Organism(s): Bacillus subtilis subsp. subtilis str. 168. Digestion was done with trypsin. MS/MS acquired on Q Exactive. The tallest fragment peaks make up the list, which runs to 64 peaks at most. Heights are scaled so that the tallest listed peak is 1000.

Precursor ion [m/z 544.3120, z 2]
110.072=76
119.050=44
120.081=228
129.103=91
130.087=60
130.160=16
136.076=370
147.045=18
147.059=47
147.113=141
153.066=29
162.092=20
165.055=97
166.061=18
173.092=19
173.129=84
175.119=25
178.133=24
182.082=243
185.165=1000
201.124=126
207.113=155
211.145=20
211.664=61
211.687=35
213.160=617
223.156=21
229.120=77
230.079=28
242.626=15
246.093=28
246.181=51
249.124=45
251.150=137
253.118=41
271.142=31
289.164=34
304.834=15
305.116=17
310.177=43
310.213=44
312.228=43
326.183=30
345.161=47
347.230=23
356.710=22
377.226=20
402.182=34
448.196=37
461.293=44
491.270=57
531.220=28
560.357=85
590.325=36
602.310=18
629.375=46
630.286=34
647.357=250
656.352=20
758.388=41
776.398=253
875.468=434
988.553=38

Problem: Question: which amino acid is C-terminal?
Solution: It is lysine (K).

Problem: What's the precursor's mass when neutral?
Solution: 1086.609 Da, i.e. (m/z − 1.00728) × 2.

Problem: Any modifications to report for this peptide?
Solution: No.

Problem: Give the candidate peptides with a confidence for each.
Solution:
- VLVEGVNMVK (99%)

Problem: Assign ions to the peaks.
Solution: y1-H2O (129.103), y1-NH3 (130.087), y1 (147.113), a2 (185.165), int. VE-CO (201.124), b2 (213.160), int. VE (229.120), int. NM (246.093), y2 (246.181), int. GVN (271.142), b3 (312.228), int. VNM (345.161), y3 (377.226), int. GVNM (402.182), y4 (491.270), y6 (647.357), y7-H2O (758.388), y7 (776.398), y8 (875.468), y9 (988.553)

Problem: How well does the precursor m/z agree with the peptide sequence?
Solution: With a calculated m/z of 544.3126, the error comes to -1.2 ppm.

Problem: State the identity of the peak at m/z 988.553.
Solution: What appears at m/z 988.553 is y9, namely the last 9 residues (LVEGVNMVK), charge 1+.

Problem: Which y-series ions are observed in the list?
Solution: y1, y2, y3, y4, y6, y7, y8 and y9.